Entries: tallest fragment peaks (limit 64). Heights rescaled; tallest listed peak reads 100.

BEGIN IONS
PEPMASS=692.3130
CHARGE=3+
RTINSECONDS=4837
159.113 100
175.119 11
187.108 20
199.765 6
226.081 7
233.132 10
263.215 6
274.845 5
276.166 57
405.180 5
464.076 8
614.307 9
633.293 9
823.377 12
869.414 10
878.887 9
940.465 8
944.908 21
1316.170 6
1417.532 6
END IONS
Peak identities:
175.119  y1 +R
276.166  y2 +T
633.293  y5 +NQD
869.414  y7 +HV
940.465  y8 +A
614.307  y11(2+) +SSL
823.377  y15(2+)
944.908  y17(2+) +DQ
187.108  b2 +SV
878.887  y16-17(2+)
159.113  a2
Best match: SVDQSSEDSSLAHVNQDTR
Reliability: 0.90
Next best: none
Modified residues: none; Monoisotopic mass: 2073.9199 Da; Explained intensity: 82%; Bond coverage: 8 of 18; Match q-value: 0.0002; Protein match: Aspartate--tRNA ligase, cytoplasmic (TRIADDRAFT_56497, B3RYB0)

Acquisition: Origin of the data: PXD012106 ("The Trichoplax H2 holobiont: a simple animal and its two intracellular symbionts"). Sample: Trichoplax sp. H2. Metaproteomics of whole Trichoplax H2 animals hosting two intracellular bacterial symbionts. Pooled samples of 10 or 30 individuals were analysed to characterise symbiont physiology. No experimental contrast between conditions is designed. Experimental condition: material: whole animals. Protease used: trypsin. The instrument was Q Exactive, and the fragmentation method was HCD.